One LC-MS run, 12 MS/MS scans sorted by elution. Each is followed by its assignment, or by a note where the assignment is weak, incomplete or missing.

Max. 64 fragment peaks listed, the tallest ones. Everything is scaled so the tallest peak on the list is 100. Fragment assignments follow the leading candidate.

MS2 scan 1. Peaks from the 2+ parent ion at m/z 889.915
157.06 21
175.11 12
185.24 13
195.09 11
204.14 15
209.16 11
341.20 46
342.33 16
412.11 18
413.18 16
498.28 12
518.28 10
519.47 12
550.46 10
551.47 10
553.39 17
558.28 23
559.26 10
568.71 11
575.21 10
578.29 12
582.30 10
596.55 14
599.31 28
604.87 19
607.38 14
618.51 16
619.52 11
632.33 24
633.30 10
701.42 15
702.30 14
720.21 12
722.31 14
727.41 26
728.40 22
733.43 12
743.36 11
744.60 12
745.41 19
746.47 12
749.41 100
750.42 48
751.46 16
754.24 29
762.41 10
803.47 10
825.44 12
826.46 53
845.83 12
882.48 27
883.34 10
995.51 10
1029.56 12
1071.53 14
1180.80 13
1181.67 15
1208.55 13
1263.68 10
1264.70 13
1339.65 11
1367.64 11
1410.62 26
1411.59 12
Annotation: {"157.06": "y1-H2O", "175.11": "y1", "550.46": "y4", "607.38": "y5", "825.44": "y15++", "882.48": "y7", "883.34": "y7 isotope", "1339.65": "b13-H2O"}
Likeliest peptide: QAVNKAVANM[Oxidation]QGEMDR via the M+1 peak
Conf.: outside chance, 15%
Not ruled out: QAVNKAVANMQGEM[Oxidation]DR via the M+1 peak - outside chance, 10%

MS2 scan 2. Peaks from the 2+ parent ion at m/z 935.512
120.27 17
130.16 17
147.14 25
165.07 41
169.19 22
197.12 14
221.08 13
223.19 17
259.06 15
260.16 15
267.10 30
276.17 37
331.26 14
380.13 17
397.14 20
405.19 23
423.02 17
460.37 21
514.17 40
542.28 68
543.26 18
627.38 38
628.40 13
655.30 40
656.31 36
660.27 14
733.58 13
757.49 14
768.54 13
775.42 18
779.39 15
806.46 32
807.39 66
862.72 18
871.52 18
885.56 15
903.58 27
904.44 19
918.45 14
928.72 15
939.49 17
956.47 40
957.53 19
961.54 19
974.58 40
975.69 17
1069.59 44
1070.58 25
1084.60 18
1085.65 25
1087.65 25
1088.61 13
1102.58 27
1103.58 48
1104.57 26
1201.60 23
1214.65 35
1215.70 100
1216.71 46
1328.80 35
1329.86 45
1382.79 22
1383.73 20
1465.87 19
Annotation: none made
Likeliest peptide: not identified

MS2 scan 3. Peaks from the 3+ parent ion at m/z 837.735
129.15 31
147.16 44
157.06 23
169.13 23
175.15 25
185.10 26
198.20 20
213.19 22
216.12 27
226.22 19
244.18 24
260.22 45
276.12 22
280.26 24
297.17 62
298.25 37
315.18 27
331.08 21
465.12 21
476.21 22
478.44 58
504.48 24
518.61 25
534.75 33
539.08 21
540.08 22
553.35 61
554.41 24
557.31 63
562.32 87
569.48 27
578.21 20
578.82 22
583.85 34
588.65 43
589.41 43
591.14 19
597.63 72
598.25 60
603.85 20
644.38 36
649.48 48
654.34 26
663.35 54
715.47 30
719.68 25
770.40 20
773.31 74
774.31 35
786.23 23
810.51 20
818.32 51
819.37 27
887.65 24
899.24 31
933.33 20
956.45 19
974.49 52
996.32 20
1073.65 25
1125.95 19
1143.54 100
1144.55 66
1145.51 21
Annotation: {"129.15": "y1-H2O", "147.16": "y1", "157.06": "b2-H2O", "175.15": "b2 or b4++", "260.22": "y2", "331.08": "b4-H2O", "518.61": "b10++", "557.31": "y5", "562.32": "b11++", "588.65": "y17+++ or b12-H2O++", "597.63": "b12++", "644.38": "y6", "654.34": "b13-H2O++", "663.35": "b13++", "715.47": "y7", "719.68": "b14++", "899.24": "b9 or b18++", "956.45": "y10-H2O", "974.49": "y10", "1073.65": "y11"}
Likeliest peptide: SSSSSSQPEHSAMLVSTAASPSLIK + a sodium ion in place of a proton (+21.982 Da) (site open)
Conf.: probable, 90%
Protein: Lamina-associated polypeptide 2, isoform alpha (TMPO, P42166)
Taxon: Homo sapiens

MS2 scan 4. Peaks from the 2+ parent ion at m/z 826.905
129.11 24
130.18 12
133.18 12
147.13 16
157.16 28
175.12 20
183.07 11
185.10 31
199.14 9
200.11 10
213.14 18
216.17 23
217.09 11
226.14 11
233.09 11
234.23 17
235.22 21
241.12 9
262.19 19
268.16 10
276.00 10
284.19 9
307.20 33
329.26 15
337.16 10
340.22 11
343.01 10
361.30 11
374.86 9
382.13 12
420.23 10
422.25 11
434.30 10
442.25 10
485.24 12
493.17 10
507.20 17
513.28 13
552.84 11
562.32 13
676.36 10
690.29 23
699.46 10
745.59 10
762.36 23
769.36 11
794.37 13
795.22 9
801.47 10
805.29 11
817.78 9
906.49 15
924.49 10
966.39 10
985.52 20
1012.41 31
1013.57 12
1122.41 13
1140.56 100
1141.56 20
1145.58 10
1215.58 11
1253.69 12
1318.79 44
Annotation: {"129.11": "y1-H2O", "147.13": "y1", "157.16": "a2", "185.10": "b2", "268.16": "b3-H2O", "307.20": "y2", "420.23": "y3", "513.28": "b5", "805.29": "y6", "906.49": "y7", "985.52": "b9", "1140.56": "y9", "1141.56": "y9 isotope", "1215.58": "b11-H2O", "1253.69": "y10"}
Likeliest peptide: ALTNLPHTDFTLC[Carbamidomethyl]K, carrying a sodium ion in place of a proton (+21.982 Da) at an undetermined site
Conf.: probable, 90%
Protein: Eukaryotic translation initiation factor 3 subunit K (EIF3K, Q9UBQ5)
Taxon: Homo sapiens

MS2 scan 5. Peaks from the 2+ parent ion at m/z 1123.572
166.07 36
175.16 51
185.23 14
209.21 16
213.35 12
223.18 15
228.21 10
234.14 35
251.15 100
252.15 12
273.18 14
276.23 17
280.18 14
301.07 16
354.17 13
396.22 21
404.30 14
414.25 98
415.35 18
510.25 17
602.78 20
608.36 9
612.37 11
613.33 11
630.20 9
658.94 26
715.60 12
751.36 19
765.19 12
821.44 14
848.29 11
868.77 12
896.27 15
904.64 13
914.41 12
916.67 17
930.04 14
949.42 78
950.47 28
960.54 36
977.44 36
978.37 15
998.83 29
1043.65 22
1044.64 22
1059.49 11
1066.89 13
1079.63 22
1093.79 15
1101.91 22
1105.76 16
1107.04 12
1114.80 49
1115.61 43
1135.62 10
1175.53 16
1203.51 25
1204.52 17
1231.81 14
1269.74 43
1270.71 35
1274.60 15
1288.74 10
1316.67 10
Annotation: {"175.16": "y1", "223.18": "a2", "251.15": "b2", "276.23": "y2", "396.22": "b3-H2O", "414.25": "b3", "415.35": "b3 isotope", "510.25": "y4", "904.64": "b16++", "949.42": "a8", "960.54": "b8-NH3", "977.44": "b8", "978.37": "b8 isotope", "1043.65": "y9", "1114.80": "precursor-H2O++", "1203.51": "b10", "1204.52": "b10 isotope", "1269.74": "y11", "1270.71": "y11 isotope", "1316.67": "b11"}
Likeliest peptide: IHYIGQNEPELLVAHAYTR and a sodium ion in place of a proton (+21.982 Da), position not fixed by the fragments
Conf.: probable, 90%
Protein: Heme oxygenase 2 (HMOX2, P30519)
Taxon: Homo sapiens

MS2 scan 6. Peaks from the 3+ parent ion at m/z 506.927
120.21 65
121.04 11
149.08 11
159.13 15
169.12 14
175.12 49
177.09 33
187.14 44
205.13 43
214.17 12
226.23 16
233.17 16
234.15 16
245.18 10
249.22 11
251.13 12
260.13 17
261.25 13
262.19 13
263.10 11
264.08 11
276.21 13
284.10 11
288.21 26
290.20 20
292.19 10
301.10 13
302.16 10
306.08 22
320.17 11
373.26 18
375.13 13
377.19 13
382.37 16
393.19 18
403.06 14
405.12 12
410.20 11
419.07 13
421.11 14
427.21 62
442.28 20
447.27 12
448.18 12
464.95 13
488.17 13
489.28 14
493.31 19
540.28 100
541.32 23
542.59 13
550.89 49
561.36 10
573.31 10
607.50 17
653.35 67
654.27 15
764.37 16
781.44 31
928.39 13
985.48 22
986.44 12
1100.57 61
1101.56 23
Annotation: {"120.21": "immonium F", "175.12": "y1", "177.09": "a2", "187.14": "b2-H2O", "205.13": "b2", "214.17": "y3++", "290.20": "y2", "306.08": "b3", "410.20": "y3-NH3", "427.21": "y3", "464.95": "y7++", "493.31": "y8++", "540.28": "y4", "541.32": "y4 isotope", "550.89": "y9++", "573.31": "b6-H2O", "607.50": "y10++", "653.35": "y5", "654.27": "y5 isotope", "764.37": "y6-NH3", "781.44": "y6", "928.39": "y7", "985.48": "y8", "986.44": "y8 isotope", "1100.57": "y9", "1101.56": "y9 isotope"}
Likeliest peptide: FGTLN[Deamidated]GFQILHDR
Conf.: secure, 99%
Modified residues: deamidation on N5
Cleavages seen: 11 of 12
Order not shown by the fragments: F1-G2

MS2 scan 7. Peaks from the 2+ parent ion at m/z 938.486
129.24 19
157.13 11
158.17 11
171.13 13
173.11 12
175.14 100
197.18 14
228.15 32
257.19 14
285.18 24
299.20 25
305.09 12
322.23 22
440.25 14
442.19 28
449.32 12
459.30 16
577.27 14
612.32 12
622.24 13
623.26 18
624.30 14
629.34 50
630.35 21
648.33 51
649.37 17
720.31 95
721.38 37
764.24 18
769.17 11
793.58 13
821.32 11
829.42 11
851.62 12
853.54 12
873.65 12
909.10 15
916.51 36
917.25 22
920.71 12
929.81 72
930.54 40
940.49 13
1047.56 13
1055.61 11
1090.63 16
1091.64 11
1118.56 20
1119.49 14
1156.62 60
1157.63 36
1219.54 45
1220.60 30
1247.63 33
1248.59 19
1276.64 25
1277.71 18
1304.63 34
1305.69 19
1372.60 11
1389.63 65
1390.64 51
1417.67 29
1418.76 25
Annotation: {"157.13": "y1-H2O", "158.17": "y1-NH3", "171.13": "b2", "175.14": "y1", "228.15": "b3", "299.20": "a4", "305.09": "y2-NH3", "322.23": "y2", "442.19": "y3-NH3", "459.30": "y3", "612.32": "y5-NH3", "629.34": "y5", "630.35": "y5 isotope", "720.31": "b7", "721.38": "b7 isotope", "821.32": "b8", "829.42": "y7", "851.62": "b16++", "853.54": "y15++", "916.51": "b9-H2O", "929.81": "precursor-H2O++", "1047.56": "b10", "1055.61": "y9", "1118.56": "b11", "1119.49": "b11 isotope", "1156.62": "y10", "1157.63": "y10 isotope", "1247.63": "b12", "1248.59": "b12 isotope", "1276.64": "y11-NH3 or a13", "1304.63": "b13", "1305.69": "b13 isotope", "1417.67": "b14", "1418.76": "b14 isotope"}
Likeliest peptide: IGGVQQDTILAEGLHFR with a sodium ion in place of a proton (+21.982 Da) (unlocalised)
Conf.: probable, 90%
Protein: Prohibitin-2 (PHB2, Q99623)
Taxon: Homo sapiens

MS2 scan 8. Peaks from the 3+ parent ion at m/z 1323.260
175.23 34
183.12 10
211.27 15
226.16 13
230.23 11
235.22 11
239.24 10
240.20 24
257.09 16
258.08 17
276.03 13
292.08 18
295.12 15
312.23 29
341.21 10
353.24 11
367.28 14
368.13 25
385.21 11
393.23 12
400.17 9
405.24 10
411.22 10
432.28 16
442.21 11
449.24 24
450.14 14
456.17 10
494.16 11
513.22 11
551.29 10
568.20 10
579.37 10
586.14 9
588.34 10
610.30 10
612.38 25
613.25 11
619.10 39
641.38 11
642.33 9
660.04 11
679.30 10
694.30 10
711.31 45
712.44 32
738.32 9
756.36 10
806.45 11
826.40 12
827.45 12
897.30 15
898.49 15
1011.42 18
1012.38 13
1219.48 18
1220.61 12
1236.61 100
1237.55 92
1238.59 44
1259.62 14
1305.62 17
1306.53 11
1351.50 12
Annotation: {"175.23": "y1", "258.08": "b3-H2O", "276.03": "b3", "295.12": "y2-NH3", "312.23": "y2", "411.22": "a4", "432.28": "y3-NH3", "449.24": "y3", "568.20": "b5-H2O", "586.14": "b5", "612.38": "y4", "613.25": "y4 isotope", "619.10": "y10++", "694.30": "y5-NH3", "711.31": "y5", "826.40": "y6", "897.30": "y7", "1011.42": "y8", "1012.38": "y8 isotope", "1219.48": "y10-NH3", "1220.61": "y10-NH3 isotope", "1236.61": "y10", "1237.55": "y10 isotope", "1351.50": "y11"}
Likeliest peptide: GSMYM[Oxidation]QQQQPLLSTQDFNMAADIDPQNADVYHHR via the M+2 peak
Conf.: favoured, 70%
Not ruled out: GSMYMQQQQPLLSTQDFNM[Oxidation]AADIDPQNADVYHHR via the M+2 peak - outside chance, 15%
Protein: Mitochondrial import receptor subunit TOM70 (TOMM70, O94826)
Taxon: Homo sapiens

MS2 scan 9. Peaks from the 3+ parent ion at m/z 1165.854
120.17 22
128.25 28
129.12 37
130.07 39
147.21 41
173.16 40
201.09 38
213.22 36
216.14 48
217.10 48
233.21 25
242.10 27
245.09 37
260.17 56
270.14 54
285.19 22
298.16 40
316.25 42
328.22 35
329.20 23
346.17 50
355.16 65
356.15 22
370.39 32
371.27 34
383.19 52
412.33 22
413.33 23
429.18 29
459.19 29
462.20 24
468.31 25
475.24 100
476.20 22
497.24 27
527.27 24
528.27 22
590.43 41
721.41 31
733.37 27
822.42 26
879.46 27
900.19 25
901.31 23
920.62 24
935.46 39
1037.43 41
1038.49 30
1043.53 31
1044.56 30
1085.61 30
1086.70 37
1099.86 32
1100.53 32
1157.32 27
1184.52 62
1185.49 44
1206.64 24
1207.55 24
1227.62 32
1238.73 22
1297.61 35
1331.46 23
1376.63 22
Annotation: {"120.17": "immonium F", "129.12": "y1-H2O", "147.21": "y1", "173.16": "a2", "201.09": "b2", "242.10": "y2-H2O", "260.17": "y2", "298.16": "b3-H2O", "316.25": "b3", "475.24": "y4", "476.20": "y4 isotope", "590.43": "y5", "721.41": "y6", "822.42": "y7", "879.46": "y8", "1037.43": "y10", "1038.49": "y10 isotope", "1043.53": "b19++", "1099.86": "b20++", "1184.52": "y11", "1185.49": "y11 isotope", "1297.61": "y12"}
Likeliest peptide: VTDETSGC[Carbamidomethyl]SLTC[Carbamidomethyl]AQFHPDGLIFGTGTMDSQIK and a sodium ion in place of a proton (+21.982 Da), position not fixed by the fragments
Conf.: uncertain, 40%

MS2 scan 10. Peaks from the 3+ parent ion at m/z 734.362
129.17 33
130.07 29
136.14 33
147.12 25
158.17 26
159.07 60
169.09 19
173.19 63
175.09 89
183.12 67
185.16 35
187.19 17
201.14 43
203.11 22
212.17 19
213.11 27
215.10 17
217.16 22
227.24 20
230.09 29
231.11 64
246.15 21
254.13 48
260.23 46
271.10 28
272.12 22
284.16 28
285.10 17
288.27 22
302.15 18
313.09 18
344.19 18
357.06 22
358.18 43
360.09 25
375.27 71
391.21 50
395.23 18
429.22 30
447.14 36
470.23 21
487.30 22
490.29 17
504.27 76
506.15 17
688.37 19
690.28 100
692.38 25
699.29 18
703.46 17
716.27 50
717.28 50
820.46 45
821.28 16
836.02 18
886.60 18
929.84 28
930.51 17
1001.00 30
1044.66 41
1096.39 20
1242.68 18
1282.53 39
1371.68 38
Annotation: {"129.17": "y1-H2O", "147.12": "y1", "159.07": "immonium W", "173.19": "a2", "183.12": "b2-H2O", "201.14": "b2", "254.13": "b3-H2O", "260.23": "y2", "391.21": "y3", "490.29": "y4", "692.38": "y6", "699.29": "b7-H2O", "717.28": "b7", "820.46": "y8", "821.28": "y8 isotope", "836.02": "y15++", "886.60": "y16++", "929.84": "y17++", "1001.00": "y19++", "1044.66": "y20++", "1096.39": "b10", "1242.68": "y12", "1282.53": "b12", "1371.68": "y13"}
Likeliest peptide: LSAASTWLEDEGVGATTVMLK plus a sodium ion in place of a proton (+21.982 Da), site not determined
Conf.: probable, 90%
Protein: Hypoxia up-regulated protein 1 (HYOU1, Q9Y4L1)
Taxon: Homo sapiens

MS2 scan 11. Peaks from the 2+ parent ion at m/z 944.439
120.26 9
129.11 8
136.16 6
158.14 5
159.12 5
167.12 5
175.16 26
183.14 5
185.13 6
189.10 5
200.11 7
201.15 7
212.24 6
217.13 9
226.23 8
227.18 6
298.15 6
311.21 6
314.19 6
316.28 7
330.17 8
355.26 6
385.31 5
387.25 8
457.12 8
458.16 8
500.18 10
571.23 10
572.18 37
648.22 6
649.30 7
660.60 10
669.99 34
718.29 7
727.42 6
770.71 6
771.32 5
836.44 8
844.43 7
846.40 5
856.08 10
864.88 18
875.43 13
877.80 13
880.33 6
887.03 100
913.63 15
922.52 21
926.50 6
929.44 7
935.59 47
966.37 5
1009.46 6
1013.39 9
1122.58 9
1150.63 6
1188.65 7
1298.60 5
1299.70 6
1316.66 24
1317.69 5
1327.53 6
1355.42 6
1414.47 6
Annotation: {"158.14": "y1-NH3", "175.16": "y1", "189.10": "a2", "200.11": "b2-NH3", "217.13": "b2", "330.17": "b3-H2O", "572.18": "b5", "727.42": "y14++", "771.32": "b7", "836.44": "y16++", "875.43": "y9", "887.03": "y17++", "935.59": "precursor-H2O++", "1013.39": "b9", "1188.65": "y12", "1299.70": "y13-NH3", "1316.66": "y13", "1317.69": "y13 isotope"}
Likeliest peptide: DTMSDQALEALSASLGTR and a sodium ion in place of a proton (+21.982 Da), position not fixed by the fragments
Conf.: probable, 90%
Protein: Calpastatin (CAST, P20810)
Taxon: Homo sapiens

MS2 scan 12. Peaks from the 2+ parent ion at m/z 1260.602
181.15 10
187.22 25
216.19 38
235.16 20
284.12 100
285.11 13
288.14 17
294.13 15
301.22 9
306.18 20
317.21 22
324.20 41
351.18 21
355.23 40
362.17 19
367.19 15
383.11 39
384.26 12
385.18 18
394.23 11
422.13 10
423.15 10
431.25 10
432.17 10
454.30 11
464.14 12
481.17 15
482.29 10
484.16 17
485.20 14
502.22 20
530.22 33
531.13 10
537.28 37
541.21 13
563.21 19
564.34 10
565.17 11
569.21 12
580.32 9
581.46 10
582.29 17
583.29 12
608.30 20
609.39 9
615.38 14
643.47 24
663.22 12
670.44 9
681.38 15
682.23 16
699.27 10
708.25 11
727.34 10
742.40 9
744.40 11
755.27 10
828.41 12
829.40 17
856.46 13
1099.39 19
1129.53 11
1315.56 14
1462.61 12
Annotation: {"187.22": "y2", "216.19": "b2", "306.18": "y3-H2O", "317.21": "b3", "324.20": "y3", "423.15": "y4", "537.28": "y6", "582.29": "b6-H2O", "608.30": "y7", "609.39": "y7 isotope", "681.38": "b7-H2O", "699.27": "b7", "755.27": "y8", "828.41": "b8-H2O", "829.40": "b8-NH3", "856.46": "y9", "1315.56": "y13", "1462.61": "y14"}
Likeliest peptide: TNTPADVFIVFTDNETFAGGVHPA
Conf.: secure, 99%
Modified residues: none
Cleavages seen: 12 of 23
Protein: RNA-binding protein RO60 (RO60, P10155)
Taxon: Homo sapiens
Order not shown by the fragments: T1-N2, P4-V7, F8-V10, T12-E15, P23-A24

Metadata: In terms of species, the sample is from Homo sapiens. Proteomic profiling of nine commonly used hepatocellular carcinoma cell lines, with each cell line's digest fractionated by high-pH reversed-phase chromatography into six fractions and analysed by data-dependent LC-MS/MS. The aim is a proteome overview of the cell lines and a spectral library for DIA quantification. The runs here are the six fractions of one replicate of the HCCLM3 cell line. Conditions of this sample: run type: fraction series; strain: HCCLM3; material: cultured cells; health: hepatocellular carcinoma; medium: DMEM with 10% fetal bovine serum; extract: whole-cell lysate tryptic peptides, high-pH reversed-phase fractionated; fraction: 5. The digest was prepared with trypsin. Instrument: Q Exactive HF (fragmentation by HCD). Fragment tolerance: 0.5 m/z.